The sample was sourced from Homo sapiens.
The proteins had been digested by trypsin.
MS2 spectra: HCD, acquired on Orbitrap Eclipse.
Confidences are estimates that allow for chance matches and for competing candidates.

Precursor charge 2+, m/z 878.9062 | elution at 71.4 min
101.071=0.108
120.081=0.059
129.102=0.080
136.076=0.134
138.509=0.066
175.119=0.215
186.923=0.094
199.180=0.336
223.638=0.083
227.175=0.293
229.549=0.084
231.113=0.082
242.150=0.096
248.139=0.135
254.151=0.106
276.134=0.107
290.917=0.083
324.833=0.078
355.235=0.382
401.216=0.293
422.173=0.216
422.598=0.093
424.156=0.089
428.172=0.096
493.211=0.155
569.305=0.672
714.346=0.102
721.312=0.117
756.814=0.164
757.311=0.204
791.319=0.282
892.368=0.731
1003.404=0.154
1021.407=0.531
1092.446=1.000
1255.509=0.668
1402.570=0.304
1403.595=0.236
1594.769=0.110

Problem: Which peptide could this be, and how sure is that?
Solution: LLQFYAETC[Cysteinyl]PAPER
Certainty: very likely, 90%
Other contenders: none close

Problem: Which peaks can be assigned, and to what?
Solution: 175.119 (y1) | 401.216 (y3) | 569.305 (y5) | 791.319 (y6) | 892.368 (y7) | 1021.407 (y8) | 1092.446 (y9) | 1255.509 (y10) | 1402.570 (y11) | 227.175 (b2) | 355.235 (b3) | 1003.404 (y8-H2O) | 756.814 (y12-H2O++) | 757.311 (y12-NH3++) | 199.180 (a2) | 242.150 (internal-LQ) | 248.139 (internal-QF-CO) | 276.134 (internal-QF) | 101.071 (imm(Q)) | 120.081 (imm(F)) | 136.076 (imm(Y))

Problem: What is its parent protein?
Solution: Unconventional myosin-Ic (MYO1C, O00159), residues 153 to 166.

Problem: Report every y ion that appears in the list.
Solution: y1, y3, y5, y6, y7, y8, y9, y10 and y11.

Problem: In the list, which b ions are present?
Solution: b2 and b3.

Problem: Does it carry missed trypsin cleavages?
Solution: Missed sites: 0.